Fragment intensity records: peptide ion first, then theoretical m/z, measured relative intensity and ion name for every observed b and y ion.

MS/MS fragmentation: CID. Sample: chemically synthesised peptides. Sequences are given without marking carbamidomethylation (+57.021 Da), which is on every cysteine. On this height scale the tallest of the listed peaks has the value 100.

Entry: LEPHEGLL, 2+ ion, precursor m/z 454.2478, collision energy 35
peak(132.102, 1) [y1]
peak(243.134, 39) [b2]
peak(333.184, 3) [y6^2]
peak(340.187, 1) [b3]
peak(388.701, 8) [b7^2]
peak(397.706, 1) [y7^2]
peak(431.250, 4) [y4]
peak(477.246, 1) [b4]
peak(665.362, 100) [y6]
peak(776.394, 11) [b7]
peak(794.404, 2) [y7]

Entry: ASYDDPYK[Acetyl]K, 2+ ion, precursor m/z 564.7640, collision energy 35
peak(317.218, 6) [y2]
peak(322.140, 2) [b3]
peak(437.167, 23) [b4]
peak(480.282, 3) [y3]
peak(485.729, 100) [y7^2]
peak(529.245, 16) [y8^2]
peak(552.194, 31) [b5]
peak(577.334, 55) [y4]
peak(692.361, 37) [y5]
peak(807.388, 47) [y6]
peak(812.310, 3) [b7]
peak(970.452, 32) [y7]
peak(982.415, 41) [b8]
peak(1057.484, 2) [y8]

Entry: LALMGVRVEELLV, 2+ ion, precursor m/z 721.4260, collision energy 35
peak(231.170, 3) [y2]
peak(344.254, 1) [y3]
peak(429.253, 2) [b4]
peak(473.297, 2) [y4]
peak(485.281, 2) [b9^2]
peak(486.274, 1) [b5]
peak(507.303, 2) [y9^2]
peak(549.802, 13) [b10^2]
peak(585.343, 5) [b6]
peak(602.340, 2) [y5]
peak(606.344, 94) [b11^2]
peak(629.365, 2) [y11^2]
peak(662.886, 100) [b12^2]
peak(664.884, 5) [y12^2]
peak(701.408, 2) [y6]
peak(741.444, 3) [b7]
peak(840.512, 4) [b8]
peak(857.509, 2) [y7]
peak(956.578, 1) [y8]
peak(969.555, 4) [b9]
peak(1013.599, 2) [y9]
peak(1098.598, 9) [b10]
peak(1211.682, 19) [b11]

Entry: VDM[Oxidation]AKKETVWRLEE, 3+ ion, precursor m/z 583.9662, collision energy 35
peak(215.103, 8) [b2]
peak(345.186, 2) [b6^2]
peak(362.138, 7) [b3]
peak(366.687, 2) [y5^2]
peak(390.187, 2) [y3]
peak(409.707, 9) [b7^2]
peak(416.222, 4) [y6^2]
peak(433.175, 5) [b4]
peak(460.231, 12) [b8^2]
peak(466.745, 1) [y7^2]
peak(509.766, 18) [b9^2]
peak(531.267, 4) [y8^2]
peak(546.288, 15) [y4]
peak(561.270, 3) [b5]
peak(595.314, 4) [y9^2]
peak(602.805, 3) [b10^2]
peak(659.362, 11) [y10^2]
peak(680.856, 7) [b11^2]
peak(689.365, 6) [b6]
peak(694.880, 35) [y11^2]
peak(732.367, 100) [y5]
peak(737.398, 19) [b12^2]
peak(768.398, 41) [y12^2]
peak(801.919, 41) [b13^2]
peak(818.408, 7) [b7]
peak(825.911, 35) [y13^2]
peak(831.436, 22) [y6]
peak(919.455, 5) [b8]
peak(932.484, 12) [y7]
peak(1018.524, 1) [b9]
peak(1061.526, 4) [y8]

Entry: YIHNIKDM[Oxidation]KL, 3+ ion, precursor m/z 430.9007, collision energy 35
peak(132.102, 2) [y1]
peak(260.197, 1) [y2]
peak(277.155, 9) [b2]
peak(382.223, 1) [y6^2]
peak(385.221, 7) [b6^2]
peak(407.232, 14) [y3]
peak(414.214, 5) [b3]
peak(439.244, 3) [y7^2]
peak(442.735, 14) [b7^2]
peak(507.774, 100) [y8^2]
peak(522.259, 3) [y4]
peak(564.316, 10) [y9^2]
peak(580.300, 12) [b9^2]
peak(641.341, 2) [b5]
peak(650.354, 2) [y5]
peak(763.438, 1) [y6]

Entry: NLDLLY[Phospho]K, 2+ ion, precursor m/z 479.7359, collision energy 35
peak(228.134, 28) [b2]
peak(343.161, 8) [b3]
peak(390.142, 9) [y2]
peak(422.714, 6) [y6^2]
peak(456.245, 9) [b4]
peak(503.227, 18) [y3]
peak(569.329, 5) [b5]
peak(616.311, 19) [y4]
peak(731.338, 100) [y5]
peak(812.359, 1) [b6]
peak(844.422, 1) [y6]

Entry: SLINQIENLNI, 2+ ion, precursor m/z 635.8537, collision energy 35
peak(201.123, 9) [b2]
peak(246.145, 26) [y2]
peak(314.207, 24) [b3]
peak(359.229, 9) [y3]
peak(428.250, 9) [b4]
peak(473.272, 32) [y4]
peak(556.309, 88) [b5]
peak(602.314, 100) [y5]
peak(669.393, 65) [b6]
peak(715.398, 53) [y6]
peak(798.436, 50) [b7]
peak(843.457, 12) [y7]
peak(912.479, 9) [b8]
peak(957.500, 44) [y8]
peak(1025.563, 47) [b9]
peak(1139.605, 18) [b10]

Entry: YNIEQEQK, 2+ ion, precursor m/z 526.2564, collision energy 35
peak(275.171, 7) [y2]
peak(278.114, 85) [b2]
peak(387.703, 7) [y6^2]
peak(391.198, 22) [b3]
peak(404.214, 9) [y3]
peak(444.725, 3) [y7^2]
peak(520.240, 2) [b4]
peak(532.273, 10) [y4]
peak(648.299, 7) [b5]
peak(661.315, 74) [y5]
peak(774.399, 100) [y6]
peak(777.341, 6) [b6]
peak(888.442, 15) [y7]
peak(905.400, 7) [b7]

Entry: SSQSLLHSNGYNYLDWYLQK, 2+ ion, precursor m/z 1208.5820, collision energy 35
peak(388.255, 6) [y3]
peak(503.246, 3) [b5]
peak(506.246, 1) [b10^2]
peak(551.319, 16) [y4]
peak(616.330, 5) [b6]
peak(726.331, 4) [b13^2]
peak(731.854, 2) [y11^2]
peak(737.398, 83) [y5]
peak(753.389, 25) [b7]
peak(782.873, 2) [b14^2]
peak(832.391, 2) [y13^2]
peak(840.421, 23) [b8]
peak(852.425, 29) [y6]
peak(900.921, 25) [y14^2]
peak(933.426, 8) [b16^2]
peak(954.464, 14) [b9]
peak(957.463, 15) [y15^2]
peak(965.509, 13) [y7]
peak(1011.485, 6) [b10]
peak(1014.005, 7) [y16^2]
peak(1014.958, 13) [b17^2]
peak(1057.521, 16) [y17^2]
peak(1071.500, 9) [b18^2]
peak(1121.550, 9) [y18^2]
peak(1128.572, 17) [y8]
peak(1135.529, 15) [b19^2]
peak(1165.066, 8) [y19^2]
peak(1174.549, 24) [b11]
peak(1242.615, 20) [y9]
peak(1288.592, 15) [b12]
peak(1405.679, 9) [y10]
peak(1451.655, 15) [b13]
peak(1462.700, 24) [y11]
peak(1564.739, 35) [b14]
peak(1576.743, 24) [y12]
peak(1663.775, 74) [y13]
peak(1679.766, 100) [b15]
peak(1800.834, 57) [y14]
peak(1865.845, 24) [b16]
peak(1913.918, 15) [y15]

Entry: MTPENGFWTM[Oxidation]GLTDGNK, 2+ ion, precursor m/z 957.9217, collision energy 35
peak(318.177, 1) [y3]
peak(534.252, 4) [y5]
peak(704.357, 6) [y7]
peak(728.830, 2) [y13^2]
peak(777.324, 2) [b7]
peak(841.878, 100) [y15^2]
peak(851.393, 4) [y8]
peak(892.401, 2) [y16^2]
peak(1064.451, 2) [b9]
peak(1138.520, 11) [y10]
peak(1211.486, 2) [b10]
peak(1285.588, 3) [y11]
peak(1342.610, 5) [y12]
peak(1381.592, 2) [b12]
peak(1456.653, 4) [y13]
peak(1597.666, 2) [b14]
peak(1682.748, 2) [y15]
peak(1768.731, 1) [b16]

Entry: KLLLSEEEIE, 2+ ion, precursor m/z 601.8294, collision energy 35
peak(242.186, 5) [b2]
peak(261.145, 17) [y2]
peak(278.197, 2) [b5^2]
peak(342.718, 4) [b6^2]
peak(355.270, 13) [b3]
peak(390.187, 5) [y3]
peak(407.239, 3) [b7^2]
peak(468.354, 39) [b4]
peak(471.761, 19) [b8^2]
peak(519.230, 51) [y4]
peak(528.303, 73) [b9^2]
peak(555.386, 22) [b5]
peak(648.272, 13) [y5]
peak(684.429, 12) [b6]
peak(735.304, 25) [y6]
peak(813.472, 15) [b7]
peak(848.388, 12) [y7]
peak(942.514, 67) [b8]
peak(961.472, 9) [y8]
peak(1055.598, 100) [b9]
peak(1074.557, 5) [y9]

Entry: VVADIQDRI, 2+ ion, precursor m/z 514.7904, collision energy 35
peak(199.144, 27) [b2]
peak(270.181, 8) [b3]
peak(288.203, 3) [y2]
peak(385.208, 7) [b4]
peak(403.230, 9) [y3]
peak(415.722, 9) [y7^2]
peak(449.243, 19) [b8^2]
peak(465.256, 3) [y8^2]
peak(498.292, 12) [b5]
peak(531.289, 25) [y4]
peak(626.351, 4) [b6]
peak(644.373, 11) [y5]
peak(741.378, 2) [b7]
peak(759.400, 22) [y6]
peak(830.437, 100) [y7]
peak(897.479, 4) [b8]
peak(929.505, 2) [y8]

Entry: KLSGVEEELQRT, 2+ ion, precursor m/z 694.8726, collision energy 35
peak(242.186, 8) [b2]
peak(276.167, 6) [y2]
peak(329.218, 5) [b3]
peak(386.240, 5) [b4]
peak(404.225, 9) [y3]
peak(485.308, 12) [b5]
peak(502.256, 2) [y8^2]
peak(517.309, 26) [y4]
peak(557.293, 2) [b10^2]
peak(614.351, 25) [b6]
peak(630.825, 8) [y11^2]
peak(635.344, 100) [b11^2]
peak(646.352, 22) [y5]
peak(743.393, 17) [b7]
peak(775.394, 38) [y6]
peak(872.436, 12) [b8]
peak(904.437, 60) [y7]
peak(985.520, 8) [b9]
peak(1003.505, 12) [y8]
peak(1060.527, 26) [y9]
peak(1113.579, 6) [b10]
peak(1147.559, 97) [y10]
peak(1260.643, 38) [y11]

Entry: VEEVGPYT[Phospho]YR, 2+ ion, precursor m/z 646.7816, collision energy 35
peak(229.118, 21) [b2]
peak(338.182, 8) [y2]
peak(358.161, 38) [b3]
peak(390.160, 2) [y5^2]
peak(418.671, 7) [y6^2]
peak(457.229, 32) [b4]
peak(468.205, 3) [y7^2]
peak(514.251, 14) [b5]
peak(519.196, 6) [y3]
peak(532.726, 13) [y8^2]
peak(597.247, 4) [y9^2]
peak(611.304, 3) [b6]
peak(682.260, 3) [y4]
peak(774.367, 5) [b7]
peak(779.312, 35) [y5]
peak(836.334, 100) [y6]
peak(935.402, 22) [y7]
peak(1064.445, 13) [y8]
peak(1118.444, 1) [b9]